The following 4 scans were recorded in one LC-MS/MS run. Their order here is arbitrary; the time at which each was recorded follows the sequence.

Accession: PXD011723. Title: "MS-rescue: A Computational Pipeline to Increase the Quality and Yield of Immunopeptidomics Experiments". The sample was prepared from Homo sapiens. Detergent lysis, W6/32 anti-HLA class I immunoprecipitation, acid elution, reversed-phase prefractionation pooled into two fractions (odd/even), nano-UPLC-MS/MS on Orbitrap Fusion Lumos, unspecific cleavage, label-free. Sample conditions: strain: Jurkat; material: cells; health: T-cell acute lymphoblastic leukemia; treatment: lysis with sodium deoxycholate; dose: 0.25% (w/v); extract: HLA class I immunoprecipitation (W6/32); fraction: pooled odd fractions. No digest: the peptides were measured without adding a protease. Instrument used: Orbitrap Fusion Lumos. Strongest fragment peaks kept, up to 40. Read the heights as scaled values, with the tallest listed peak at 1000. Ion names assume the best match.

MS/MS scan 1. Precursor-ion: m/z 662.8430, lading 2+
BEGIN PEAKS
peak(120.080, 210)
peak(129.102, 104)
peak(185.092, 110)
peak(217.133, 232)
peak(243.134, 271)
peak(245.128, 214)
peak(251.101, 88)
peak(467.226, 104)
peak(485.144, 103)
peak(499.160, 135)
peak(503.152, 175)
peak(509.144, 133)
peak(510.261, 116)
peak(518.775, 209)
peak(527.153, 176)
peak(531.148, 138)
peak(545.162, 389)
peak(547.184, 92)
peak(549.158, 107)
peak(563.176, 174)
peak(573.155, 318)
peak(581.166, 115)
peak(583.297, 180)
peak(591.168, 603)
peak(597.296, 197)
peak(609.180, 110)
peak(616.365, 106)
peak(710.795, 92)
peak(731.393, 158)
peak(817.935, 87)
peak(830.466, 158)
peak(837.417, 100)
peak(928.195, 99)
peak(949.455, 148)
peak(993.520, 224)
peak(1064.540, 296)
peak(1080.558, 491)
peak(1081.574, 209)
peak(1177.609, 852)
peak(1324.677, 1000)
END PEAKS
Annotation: 616.365 -> y5, 731.393 -> y6 +D, 830.466 -> y7 +V, 993.520 -> y8 +Y, 1080.558 -> y9 +S, 1177.609 -> y10 +P, 245.128 -> b2 +FP, 837.417 -> b7, 1064.540 -> b9 +NL, 597.296 -> b10^2 +E, 243.134 -> y2-18, 467.226 -> b8-18^2, 217.133 -> a2, 1324.677 -> prec, 185.092 -> internal PS, 251.101 -> internal SY, 120.080 -> Imm-F
Call: FPSYVDKNLEL
Confidence: confident, 99%
Alternative assignments: nothing close
RT (min): 72.3

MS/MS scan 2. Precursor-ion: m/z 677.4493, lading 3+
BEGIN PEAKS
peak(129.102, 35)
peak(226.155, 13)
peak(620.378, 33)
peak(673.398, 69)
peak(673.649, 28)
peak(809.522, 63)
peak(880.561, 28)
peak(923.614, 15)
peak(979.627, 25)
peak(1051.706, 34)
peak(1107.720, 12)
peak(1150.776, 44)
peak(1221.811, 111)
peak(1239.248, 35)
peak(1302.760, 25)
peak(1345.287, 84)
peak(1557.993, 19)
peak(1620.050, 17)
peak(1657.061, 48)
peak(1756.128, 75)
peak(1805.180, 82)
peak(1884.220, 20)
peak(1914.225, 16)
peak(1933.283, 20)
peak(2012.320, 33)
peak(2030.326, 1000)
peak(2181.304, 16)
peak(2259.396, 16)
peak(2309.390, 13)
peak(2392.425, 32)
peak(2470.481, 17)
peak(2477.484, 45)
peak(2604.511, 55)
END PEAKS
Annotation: 809.522 -> y8, 880.561 -> y9 +A, 979.627 -> y10 +V, 1107.720 -> y11 +K, 1805.180 -> y18, 1933.283 -> y19 +K, 226.155 -> b2 +PK, 923.614 -> b9, 1051.706 -> b10 +K, 1150.776 -> b11 +V, 1221.811 -> b12 +A, 1557.993 -> b16, 1657.061 -> b17 +V, 1756.128 -> b18 +V, 1884.220 -> b19 +K, 129.102 -> y1-18, 2030.326 -> prec
Call: PKGKKAKGKKVAPAPAVVKK
Confidence: confident, 99%
Alternative assignments: nothing close
RT (min): 21.5

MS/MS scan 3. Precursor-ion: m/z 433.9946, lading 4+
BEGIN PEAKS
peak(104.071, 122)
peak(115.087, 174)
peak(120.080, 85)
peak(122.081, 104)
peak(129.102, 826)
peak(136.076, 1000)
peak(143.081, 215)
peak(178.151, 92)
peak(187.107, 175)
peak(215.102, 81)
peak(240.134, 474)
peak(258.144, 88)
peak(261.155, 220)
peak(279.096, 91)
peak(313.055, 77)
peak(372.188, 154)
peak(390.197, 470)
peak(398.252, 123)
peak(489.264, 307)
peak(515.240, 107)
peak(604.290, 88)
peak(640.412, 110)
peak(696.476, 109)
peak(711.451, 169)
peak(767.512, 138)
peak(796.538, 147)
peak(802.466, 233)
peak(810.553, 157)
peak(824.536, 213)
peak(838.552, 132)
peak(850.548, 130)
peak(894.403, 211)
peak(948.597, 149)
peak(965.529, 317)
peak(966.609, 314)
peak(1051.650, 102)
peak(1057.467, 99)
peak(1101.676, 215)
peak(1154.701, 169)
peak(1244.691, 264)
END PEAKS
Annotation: 261.155 -> y2 +KN, 390.197 -> y3 +E, 489.264 -> y4 +V, 604.290 -> y5 +D, 143.081 -> b2 +AA, 696.476 -> b7, 767.512 -> b8 +A, 838.552 -> b9 +A, 966.609 -> b11 +AG, 1244.691 -> b13 +YD, 372.188 -> y3-18, 948.597 -> b11-18, 115.087 -> a2, 810.553 -> a9, 187.107 -> internal DV-28, 215.102 -> internal DV, 240.134 -> internal EK-18, 258.144 -> internal EK, 279.096 -> internal YD, 136.076 -> Imm-Y
Call: AALKKALAAAGYDVEKN
Confidence: confident, 99%
Alternative assignments: nothing close
RT (min): 44.7

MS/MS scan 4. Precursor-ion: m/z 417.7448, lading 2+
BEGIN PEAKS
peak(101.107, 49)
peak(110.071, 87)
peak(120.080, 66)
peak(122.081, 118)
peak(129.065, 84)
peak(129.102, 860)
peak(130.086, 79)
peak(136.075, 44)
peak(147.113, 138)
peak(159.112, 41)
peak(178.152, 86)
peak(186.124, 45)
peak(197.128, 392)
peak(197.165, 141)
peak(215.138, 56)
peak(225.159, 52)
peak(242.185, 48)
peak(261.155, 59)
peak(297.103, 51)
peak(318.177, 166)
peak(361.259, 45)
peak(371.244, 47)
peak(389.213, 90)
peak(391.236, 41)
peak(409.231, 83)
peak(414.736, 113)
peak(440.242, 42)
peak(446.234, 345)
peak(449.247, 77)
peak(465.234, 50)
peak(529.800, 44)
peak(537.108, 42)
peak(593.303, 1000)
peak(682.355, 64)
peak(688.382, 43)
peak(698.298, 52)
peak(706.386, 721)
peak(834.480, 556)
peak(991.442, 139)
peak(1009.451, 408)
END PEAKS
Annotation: 147.113 -> y1 +K, 261.155 -> y3 +GG, 318.177 -> y4 +G, 389.213 -> y5 +A, 446.234 -> y6 +G, 593.303 -> y7 +F, 706.386 -> y8 +L, 242.185 -> b2 +KL, 688.382 -> b8, 129.102 -> y1-18, 130.086 -> y1-17, 186.124 -> y2-18, 225.159 -> b2-17, 371.244 -> b3-18, 101.107 -> a1, 361.259 -> a3, 409.231 -> prec-17^2, 834.480 -> prec, 129.065 -> internal GA, 120.080 -> Imm-F
Call: KLFGAGGGK
Confidence: confident, 98%
Alternative assignments: nothing close
RT (min): 28.3